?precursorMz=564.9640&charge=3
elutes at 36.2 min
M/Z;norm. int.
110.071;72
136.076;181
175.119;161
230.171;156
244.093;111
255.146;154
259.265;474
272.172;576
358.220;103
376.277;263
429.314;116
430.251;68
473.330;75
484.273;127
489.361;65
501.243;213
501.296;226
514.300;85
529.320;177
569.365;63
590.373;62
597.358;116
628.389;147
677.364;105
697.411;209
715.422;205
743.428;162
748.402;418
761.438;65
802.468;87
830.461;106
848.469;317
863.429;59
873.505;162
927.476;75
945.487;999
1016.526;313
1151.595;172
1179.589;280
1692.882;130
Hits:
  (tmt)-RDIESN(deam)AYLEPR [99%]
Modified residues: a TMT 6/10/11-plex tag on the N-terminus and deamidation on N6
Calculated monoisotopic mass: 1691.8682 Da
Matched intensity: 61%
Neutral mass: 1691.870 Da
Order taken from the database: R1-D2, I3-E4, L9-E10
Peak identities:
  136.076 imm(Y)
  175.119 y1
  230.171 cleaved tag
  255.146 y2-17
  272.172 y2
  484.273 b2-17
  501.296 b2
  514.300 y4
  597.358 b3-17
  677.364 y5
  743.428 b4
  748.402 y6
  802.468 a5
  830.461 b5
  863.429 y7
  927.476 b6-18
  945.487 b6
  1016.526 b7
  1151.595 a8
  1179.589 b8
  1692.882 precursor

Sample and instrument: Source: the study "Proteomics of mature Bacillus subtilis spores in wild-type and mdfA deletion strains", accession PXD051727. The sample was taken from Bacillus subtilis PY79. Sample details: strain: PY79; material: mature spores; extract: high pH reversed-phase peptide fraction; fraction: 1. The protein sample was treated with trypsin for digestion. Run on Orbitrap Fusion.